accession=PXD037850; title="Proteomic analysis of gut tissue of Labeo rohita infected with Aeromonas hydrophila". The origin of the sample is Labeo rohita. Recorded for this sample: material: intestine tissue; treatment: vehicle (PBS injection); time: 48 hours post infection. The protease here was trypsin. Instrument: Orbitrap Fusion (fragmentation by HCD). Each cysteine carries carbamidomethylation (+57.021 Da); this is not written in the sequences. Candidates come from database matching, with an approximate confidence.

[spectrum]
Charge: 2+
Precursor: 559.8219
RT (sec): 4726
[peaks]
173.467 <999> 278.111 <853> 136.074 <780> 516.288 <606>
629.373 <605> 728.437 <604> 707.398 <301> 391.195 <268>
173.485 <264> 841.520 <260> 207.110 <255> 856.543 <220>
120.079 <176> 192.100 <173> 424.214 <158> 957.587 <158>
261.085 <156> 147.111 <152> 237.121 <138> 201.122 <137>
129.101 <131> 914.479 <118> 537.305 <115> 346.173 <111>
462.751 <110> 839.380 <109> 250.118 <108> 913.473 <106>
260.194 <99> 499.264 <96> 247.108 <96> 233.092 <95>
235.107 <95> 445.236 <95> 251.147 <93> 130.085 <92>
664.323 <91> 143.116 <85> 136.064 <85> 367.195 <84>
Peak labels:
ion	m/z
y4	516.288
y5 +L	629.373
y6 +V	728.437
y7 +I	841.520
b2 +YN	278.111
b3 +I	391.195
y4-NH3	499.264
b2-NH3	261.085
a2	250.118
Imm-F	120.079
Imm-Y	136.074
Assignment: YNIVLPPFR (high)
Mods: none
Calculated monoisotopic mass: 1117.6284 Da
Precursor error: +0.7 ppm
Explained intensity: 49%
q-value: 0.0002
Protein match: Laminin subunit alpha-3 (H4Q32_000434, A0ABQ8LKR2)
Residues: 896-904
Species: Labeo rohita